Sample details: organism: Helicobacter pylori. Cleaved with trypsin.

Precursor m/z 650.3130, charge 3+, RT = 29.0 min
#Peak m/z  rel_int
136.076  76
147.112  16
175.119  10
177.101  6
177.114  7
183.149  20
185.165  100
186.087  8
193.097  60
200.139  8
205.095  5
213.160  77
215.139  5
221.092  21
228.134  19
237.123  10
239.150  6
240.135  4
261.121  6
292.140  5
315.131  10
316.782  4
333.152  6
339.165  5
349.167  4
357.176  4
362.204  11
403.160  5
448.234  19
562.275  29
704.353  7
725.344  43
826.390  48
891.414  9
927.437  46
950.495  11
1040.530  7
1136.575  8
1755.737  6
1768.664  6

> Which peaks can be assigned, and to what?
175.119 -> y1, 448.234 -> y3, 562.275 -> y4, 725.344 -> y5, 826.390 -> y6, 927.437 -> y7, 1040.530 -> y8, 221.092 -> b2, 891.414 -> b8-H2O, 193.097 -> a2, 177.101 -> internal FG-CO, 186.087 -> internal GQ, 200.139 -> internal IN-CO, 205.095 -> internal FG, 215.139 -> internal LT, 228.134 -> internal IN, 315.131 -> internal GQE, 339.165 -> internal EIN-H2O, 357.176 -> internal EIN, 136.076 -> Imm-Y

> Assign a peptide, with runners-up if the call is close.
#1 GYFGQEINLTTYNLC[Carbamidomethyl]R (confidence 0.99)

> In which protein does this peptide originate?
site-specific DNA-methyltransferase (adenine-specific) (hsdM, A0A060CR18, Helicobacter pylori), residues 287 to 302 (other genes whose proteins hold it: 30).

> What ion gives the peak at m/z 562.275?
The ion y4 accounts for m/z 562.275: the last 4 residues (NLCR), charge 1+.